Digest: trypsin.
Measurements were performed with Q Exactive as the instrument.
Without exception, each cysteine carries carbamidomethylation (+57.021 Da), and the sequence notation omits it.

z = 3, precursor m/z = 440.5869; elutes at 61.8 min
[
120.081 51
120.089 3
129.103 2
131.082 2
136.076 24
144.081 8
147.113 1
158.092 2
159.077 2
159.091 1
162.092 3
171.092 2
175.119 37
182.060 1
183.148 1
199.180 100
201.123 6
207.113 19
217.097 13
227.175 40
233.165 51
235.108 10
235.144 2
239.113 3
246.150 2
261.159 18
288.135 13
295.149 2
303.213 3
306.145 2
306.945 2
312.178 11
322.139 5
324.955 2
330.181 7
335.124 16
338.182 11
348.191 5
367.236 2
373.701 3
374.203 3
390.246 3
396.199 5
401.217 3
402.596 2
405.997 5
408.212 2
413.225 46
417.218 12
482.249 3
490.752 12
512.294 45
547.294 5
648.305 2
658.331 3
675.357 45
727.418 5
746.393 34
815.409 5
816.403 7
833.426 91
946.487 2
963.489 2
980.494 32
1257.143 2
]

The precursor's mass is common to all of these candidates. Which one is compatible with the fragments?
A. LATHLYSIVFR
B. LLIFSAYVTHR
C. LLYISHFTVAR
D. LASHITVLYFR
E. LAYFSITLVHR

B = LLIFSAYVTHR. b and y ions matched to peaks: 1 for A, 14 for B, 6 for C, 2 for D and 3 for E.

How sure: 0.99
Marked peaks:
- imm(F), 120.081
- internal-SA-CO, 131.082
- imm(Y), 136.076
- y1-NH3, 158.092
- internal-SA, 159.077
- y1, 175.119
- a2, 199.180
- internal-VT, 201.123
- internal-FS-CO, 207.113
- internal-FS-H2O, 217.097
- b2, 227.175
- internal-IF-CO, 233.165
- internal-FS, 235.108
- internal-TH, 239.113
- internal-IF, 261.159
- internal-FSA-H2O, 288.135
- y2-NH3, 295.149
- internal-FSA, 306.145
- y2, 312.178
- internal-SAY, 322.139
- internal-IFS-H2O, 330.181
- y5++, 338.182
- internal-IFS, 348.191
- y6++, 373.701
- y3-NH3, 396.199
- y7-H2O++, 408.212
- y3, 413.225
- y7++, 417.218
- y8++, 490.752
- y4, 512.294
- y9++, 547.294
- y5-NH3, 658.331
- y5, 675.357
- y6, 746.393
- y7-H2O, 815.409
- y7-NH3, 816.403
- y7, 833.426
- y8, 980.494